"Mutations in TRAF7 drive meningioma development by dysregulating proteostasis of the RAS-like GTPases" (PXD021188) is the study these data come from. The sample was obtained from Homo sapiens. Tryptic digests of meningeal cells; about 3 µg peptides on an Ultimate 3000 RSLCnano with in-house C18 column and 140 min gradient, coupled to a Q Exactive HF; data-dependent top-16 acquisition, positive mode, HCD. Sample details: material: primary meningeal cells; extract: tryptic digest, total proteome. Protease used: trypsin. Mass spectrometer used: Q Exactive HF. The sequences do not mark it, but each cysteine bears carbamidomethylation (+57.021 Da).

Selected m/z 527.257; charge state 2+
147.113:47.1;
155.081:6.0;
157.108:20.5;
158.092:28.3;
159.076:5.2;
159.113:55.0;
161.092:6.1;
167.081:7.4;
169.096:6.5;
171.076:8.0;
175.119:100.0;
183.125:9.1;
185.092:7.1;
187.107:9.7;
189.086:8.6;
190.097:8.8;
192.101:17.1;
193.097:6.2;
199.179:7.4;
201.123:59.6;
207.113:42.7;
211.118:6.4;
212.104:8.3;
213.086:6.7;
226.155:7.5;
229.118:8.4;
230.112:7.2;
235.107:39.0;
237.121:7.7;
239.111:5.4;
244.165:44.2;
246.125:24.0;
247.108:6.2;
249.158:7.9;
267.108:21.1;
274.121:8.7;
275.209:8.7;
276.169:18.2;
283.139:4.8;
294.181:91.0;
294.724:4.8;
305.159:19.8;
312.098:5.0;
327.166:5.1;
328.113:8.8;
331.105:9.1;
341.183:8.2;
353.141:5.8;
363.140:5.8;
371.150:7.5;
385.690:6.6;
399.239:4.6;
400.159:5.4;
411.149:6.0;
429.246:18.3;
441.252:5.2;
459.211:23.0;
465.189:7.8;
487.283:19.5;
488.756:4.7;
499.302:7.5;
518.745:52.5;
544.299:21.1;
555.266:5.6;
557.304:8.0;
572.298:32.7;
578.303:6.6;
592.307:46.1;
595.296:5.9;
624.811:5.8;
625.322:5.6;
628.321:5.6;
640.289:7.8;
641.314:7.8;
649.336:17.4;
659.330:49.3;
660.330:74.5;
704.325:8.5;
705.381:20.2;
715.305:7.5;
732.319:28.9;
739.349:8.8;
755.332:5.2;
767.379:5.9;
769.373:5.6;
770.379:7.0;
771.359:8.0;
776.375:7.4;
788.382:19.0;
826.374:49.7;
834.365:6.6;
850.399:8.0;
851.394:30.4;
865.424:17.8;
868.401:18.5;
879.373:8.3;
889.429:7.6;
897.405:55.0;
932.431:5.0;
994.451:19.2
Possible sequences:
#1 RAACLCFR (confidence 0.99)
PTMs: only the fixed ones
Elemental formula: C43H72N16O11S2
Share of listed intensity explained: 28%
Cleavages seen: 7 of 7
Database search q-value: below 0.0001
Precursor neutral mass: 1052.499 Da
Stretches of unproven order: none
Fragment ions: 175.119 y1; 897.405 y7; 518.745 precursor-NH3(2+); 826.374 y6; 572.298 b5; 732.319 b6; 158.092 y1-NH3; 459.211 b4; 544.299 a5; 157.108 y1-H2O; 305.159 y2-NH3; 465.189 y3-NH3; 715.305 b6-NH3; 230.112 b4(2+); 211.118 b2-NH3; 595.296 y4; 555.266 b5-NH3; 755.332 y5